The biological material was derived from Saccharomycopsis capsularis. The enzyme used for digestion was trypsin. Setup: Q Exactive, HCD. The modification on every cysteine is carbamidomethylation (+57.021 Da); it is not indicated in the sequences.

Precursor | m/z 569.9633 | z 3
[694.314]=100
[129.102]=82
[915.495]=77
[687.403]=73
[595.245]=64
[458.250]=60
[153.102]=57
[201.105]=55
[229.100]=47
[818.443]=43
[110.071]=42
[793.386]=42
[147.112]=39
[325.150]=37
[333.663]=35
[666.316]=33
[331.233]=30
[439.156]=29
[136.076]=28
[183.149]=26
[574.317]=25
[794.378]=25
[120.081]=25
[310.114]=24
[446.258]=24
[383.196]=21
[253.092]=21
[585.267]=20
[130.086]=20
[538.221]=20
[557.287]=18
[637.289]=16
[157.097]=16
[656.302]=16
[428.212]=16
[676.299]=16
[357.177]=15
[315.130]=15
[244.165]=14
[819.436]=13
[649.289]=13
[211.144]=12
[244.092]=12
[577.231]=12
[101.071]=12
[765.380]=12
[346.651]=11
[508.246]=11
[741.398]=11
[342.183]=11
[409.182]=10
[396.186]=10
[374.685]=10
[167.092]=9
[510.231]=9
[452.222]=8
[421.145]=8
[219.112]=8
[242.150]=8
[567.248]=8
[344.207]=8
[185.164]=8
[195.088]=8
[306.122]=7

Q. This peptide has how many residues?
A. The peptide is 16 residues long.

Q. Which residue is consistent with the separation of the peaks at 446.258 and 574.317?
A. gap=128.059; residue=glutamine (Q); residue mass=128.059

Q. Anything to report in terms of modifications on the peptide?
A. No, none.

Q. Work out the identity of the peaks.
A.
694.314  b7
129.102  a2
915.495  y8
687.403  y6
595.245  b6
458.250  y8^2
201.105  internal PM-CO
229.100  internal PM
818.443  y7
110.071  imm(H)
793.386  b8
325.150  b4-H2O
666.316  a7
439.156  internal EGHD
574.317  y5
310.114  internal GHD
446.258  y4
253.092  internal HD
557.287  y5-NH3
157.097  b2
676.299  b7-H2O
577.231  b6-H2O
101.071  imm(Q)
342.183  internal PML
409.182  internal GHDV
167.092  internal GH-CO
242.150  internal LQ
567.248  a6
344.207  y6^2
195.088  internal GH

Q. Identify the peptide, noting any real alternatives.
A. GVEGHDVVPMLQKALD (0.99)

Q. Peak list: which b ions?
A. b2, b6, b7 and b8.

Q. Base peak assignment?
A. m/z 694.314 is b7: the first 7 residues (GVEGHDV), charge 1+.

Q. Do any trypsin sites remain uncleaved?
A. 1 missed: after K13.

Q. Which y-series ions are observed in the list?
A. y4, y5, y6, y7 and y8.